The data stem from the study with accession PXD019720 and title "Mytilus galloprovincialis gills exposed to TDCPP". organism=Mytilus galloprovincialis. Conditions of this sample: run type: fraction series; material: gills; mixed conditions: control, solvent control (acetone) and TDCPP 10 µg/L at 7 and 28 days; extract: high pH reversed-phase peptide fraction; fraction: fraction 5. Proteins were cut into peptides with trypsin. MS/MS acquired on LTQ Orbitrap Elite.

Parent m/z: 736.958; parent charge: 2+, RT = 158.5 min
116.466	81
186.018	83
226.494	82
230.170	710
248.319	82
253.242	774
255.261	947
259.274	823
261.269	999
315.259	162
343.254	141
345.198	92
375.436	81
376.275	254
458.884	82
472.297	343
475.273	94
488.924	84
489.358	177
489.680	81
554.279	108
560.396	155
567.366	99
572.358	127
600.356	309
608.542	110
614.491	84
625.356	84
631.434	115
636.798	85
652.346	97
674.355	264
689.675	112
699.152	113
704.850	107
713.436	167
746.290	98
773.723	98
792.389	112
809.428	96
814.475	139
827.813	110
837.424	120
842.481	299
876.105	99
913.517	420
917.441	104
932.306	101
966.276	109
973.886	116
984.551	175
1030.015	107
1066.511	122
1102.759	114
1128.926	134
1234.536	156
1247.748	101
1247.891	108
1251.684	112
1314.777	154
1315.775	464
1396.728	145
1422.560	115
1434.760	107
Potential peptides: {"(tmt)-IEQLEAALK(tmt)": "near certain"}
Molecular formula: C61[13C]8H119N13[15N]2O19
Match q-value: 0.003
Protein's organism: Mytilus galloprovincialis
Precursor neutral mass: 1471.901 Da
Order not shown by the fragments: none
Peak identities:
230.17,tag ion
315.26,a1
343.25,b1
376.28,y1
472.30,b2
489.36,y2
560.40,y3
572.36,a3
600.36,b3
631.43,y4
713.44,b4
842.48,b5
913.52,b6
984.55,b7